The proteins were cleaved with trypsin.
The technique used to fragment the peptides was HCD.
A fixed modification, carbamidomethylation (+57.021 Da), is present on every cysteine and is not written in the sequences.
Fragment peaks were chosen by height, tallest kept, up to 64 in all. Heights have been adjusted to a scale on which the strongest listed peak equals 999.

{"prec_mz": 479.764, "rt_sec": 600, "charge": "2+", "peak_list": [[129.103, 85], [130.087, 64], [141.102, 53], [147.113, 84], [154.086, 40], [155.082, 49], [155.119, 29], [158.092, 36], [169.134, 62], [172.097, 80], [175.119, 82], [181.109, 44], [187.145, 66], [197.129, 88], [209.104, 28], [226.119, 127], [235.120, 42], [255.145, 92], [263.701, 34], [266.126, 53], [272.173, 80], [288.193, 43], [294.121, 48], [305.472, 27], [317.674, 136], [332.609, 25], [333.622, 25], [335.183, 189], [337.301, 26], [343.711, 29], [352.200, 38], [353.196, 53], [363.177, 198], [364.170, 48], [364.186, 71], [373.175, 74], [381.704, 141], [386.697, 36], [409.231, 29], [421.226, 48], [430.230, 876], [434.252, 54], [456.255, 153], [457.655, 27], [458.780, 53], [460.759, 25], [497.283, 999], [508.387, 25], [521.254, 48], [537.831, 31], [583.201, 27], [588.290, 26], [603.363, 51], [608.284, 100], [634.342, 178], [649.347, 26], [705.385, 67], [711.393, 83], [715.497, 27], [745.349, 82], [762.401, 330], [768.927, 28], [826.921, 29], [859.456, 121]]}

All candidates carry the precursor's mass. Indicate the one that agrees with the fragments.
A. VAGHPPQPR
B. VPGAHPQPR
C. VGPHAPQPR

VPGAHPQPR, candidate B. Counting the matched b and y ions gives 5 for A, 12 for B and 7 for C.

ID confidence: almost certain, 99%
Peak identities: [(175.119, "y1"), (272.173, "y2"), (497.283, "y4"), (634.342, "y5"), (317.674, "y5²⁺"), (705.385, "y6"), (353.196, "y6²⁺"), (762.401, "y7"), (381.704, "y7²⁺"), (859.456, "y8"), (430.230, "y8²⁺"), (197.129, "b2"), (158.092, "y1-NH3"), (255.145, "y2-NH3"), (169.134, "a2"), (155.082, "int(PG)"), (181.109, "int(AH-CO)"), (209.104, "int(AH)"), (226.119, "int(PQ)"), (235.120, "int(HP)"), (266.126, "int(GAH)"), (363.177, "int(HPQ)"), (588.290, "int(PGAHPQ)")]